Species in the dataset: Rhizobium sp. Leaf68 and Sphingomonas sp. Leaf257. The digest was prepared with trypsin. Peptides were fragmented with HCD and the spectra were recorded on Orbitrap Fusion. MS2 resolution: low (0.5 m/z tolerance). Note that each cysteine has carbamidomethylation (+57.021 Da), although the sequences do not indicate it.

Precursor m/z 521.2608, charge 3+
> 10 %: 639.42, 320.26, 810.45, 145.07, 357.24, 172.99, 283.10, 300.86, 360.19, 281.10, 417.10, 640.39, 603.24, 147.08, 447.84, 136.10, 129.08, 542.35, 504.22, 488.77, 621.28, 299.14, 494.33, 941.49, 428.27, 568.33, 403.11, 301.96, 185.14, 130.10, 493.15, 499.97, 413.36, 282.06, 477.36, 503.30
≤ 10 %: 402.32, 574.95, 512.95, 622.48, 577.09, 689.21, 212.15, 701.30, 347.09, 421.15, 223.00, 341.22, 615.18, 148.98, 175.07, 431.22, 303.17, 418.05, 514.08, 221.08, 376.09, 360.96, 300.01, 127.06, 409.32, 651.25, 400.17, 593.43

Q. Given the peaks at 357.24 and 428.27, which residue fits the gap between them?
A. With a residue mass of 71.04, alanine (A) matches the gap of 71.03.

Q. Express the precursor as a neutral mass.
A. 1560.761 Da, from (m/z − 1.00728) × 3.

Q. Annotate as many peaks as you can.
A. y1-H2O+ 129.08, Imm-Y 136.10, a2+ 145.07, y1+ 147.08, b2+ 172.99, y6++ 320.26, y3+ 357.24, y4+ 428.27, b5-H2O+ 504.22, y5+ 542.35, b6-H2O+ or b12++ 603.24, b6+ 621.28, y6+ 639.42, y6+ isotope 640.39, y8+ 810.45, y9+ 941.49

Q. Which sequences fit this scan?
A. TAEGYVMGNPNAPIK - firm

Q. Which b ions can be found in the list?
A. b2 and b6.

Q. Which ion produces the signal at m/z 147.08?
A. The signal at m/z 147.08 is annotated y1+: the last residue (K), charge 1+.

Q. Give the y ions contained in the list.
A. y1, y3, y4, y5, y6, y8 and y9.

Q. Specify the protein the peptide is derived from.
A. Thioredoxin domain-containing protein (HKX05_04990, A0A7Y7QW40, Sphingomonas sanguinis), residues 55 to 69; the same sequence is also encoded elsewhere (other genes: 3).